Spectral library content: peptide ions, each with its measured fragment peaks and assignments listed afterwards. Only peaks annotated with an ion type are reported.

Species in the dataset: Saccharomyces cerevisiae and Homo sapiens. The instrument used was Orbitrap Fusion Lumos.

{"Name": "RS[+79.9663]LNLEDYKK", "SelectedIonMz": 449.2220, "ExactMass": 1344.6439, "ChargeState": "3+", "ms2": [[129.103,97.0,"y1-H2O"],[129.114,6.5,"a1"],[130.087,11.4,"y1-NH3"],[136.076,20.2,"Y immonium"],[147.113,17.0,"y1"],[219.640,14.9,"y3++"],[226.131,7.8,"b2-H3PO4"],[227.133,15.4,"b4-H3PO4++"],[275.209,22.9,"y2"],[292.167,19.7,"internal YK"],[324.108,7.6,"b2"],[339.215,39.1,"b3-H3PO4"],[438.273,25.8,"y3"],[453.258,69.4,"b4-H3PO4"],[523.241,6.8,"a4"],[551.236,100.0,"b4"],[553.301,53.7,"y4"],[566.344,22.6,"b5-H3PO4"],[636.324,9.8,"a5"],[664.327,51.1,"b5"],[682.342,57.1,"y5"],[795.425,10.9,"y6"],[810.414,7.3,"b7-H3PO4"]]}
Reliability: firm